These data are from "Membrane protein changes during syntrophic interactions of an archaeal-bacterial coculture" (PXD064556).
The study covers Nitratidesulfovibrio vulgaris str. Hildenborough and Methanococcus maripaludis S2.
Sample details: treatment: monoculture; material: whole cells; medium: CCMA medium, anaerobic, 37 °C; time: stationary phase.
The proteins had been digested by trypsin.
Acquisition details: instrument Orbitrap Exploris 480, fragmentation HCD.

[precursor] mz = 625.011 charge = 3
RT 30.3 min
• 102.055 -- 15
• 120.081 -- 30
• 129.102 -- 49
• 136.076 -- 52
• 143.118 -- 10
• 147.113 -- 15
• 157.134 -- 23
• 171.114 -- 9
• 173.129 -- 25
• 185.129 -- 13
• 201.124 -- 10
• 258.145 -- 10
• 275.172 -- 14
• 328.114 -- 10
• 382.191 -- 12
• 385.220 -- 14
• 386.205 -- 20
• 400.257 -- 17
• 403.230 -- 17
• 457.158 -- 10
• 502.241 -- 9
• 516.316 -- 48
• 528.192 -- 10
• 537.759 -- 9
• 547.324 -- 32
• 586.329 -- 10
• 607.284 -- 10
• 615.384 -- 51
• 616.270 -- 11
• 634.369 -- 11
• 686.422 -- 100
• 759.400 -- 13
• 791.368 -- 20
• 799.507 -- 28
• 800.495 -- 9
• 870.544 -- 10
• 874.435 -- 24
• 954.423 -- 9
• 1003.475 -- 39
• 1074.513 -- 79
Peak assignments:
* 102.06 = imm(E)
* 120.08 = imm(F)
* 129.10 = y_1-H2O
* 143.12 = int AV-CO
* 147.11 = y_1
* 157.13 = int AI-CO
* 171.11 = int AV
* 173.13 = int TV-CO
* 185.13 = int AI
* 201.12 = int TV
* 258.15 = y_2-NH3
* 275.17 = y_2
* 328.11 = int PDD
* 385.22 = y_3-H2O
* 386.21 = y_3-NH3
* 400.26 = b_4
* 403.23 = y_3
* 457.16 = int PDDE
* 502.24 = b_9(2+)
* 516.32 = y_4
* 528.19 = int PDDEA
* 537.76 = b_10(2+)
* 547.32 = b_5
* 615.38 = y_5
* 686.42 = y_6
* 759.40 = b_7
* 799.51 = y_7
* 870.54 = y_8
* 874.44 = b_8
* 1003.48 = b_9
* 1074.51 = b_10
Proposed peptides: {"KATVFPDDEAIAVLQQK": 0.99}
Chemical formula: C84H137N21O27 | Theoretical neutral mass: 1871.9993 Da | Intensity explained: 84% | Protein match: DJ-1/PfpI domain-containing protein (MMP0559, Q6LZR5) | Taxon: Methanococcus maripaludis | Precursor neutral mass: 1872.011 Da | Residues the ladder does not order: K1-V4, P6-D7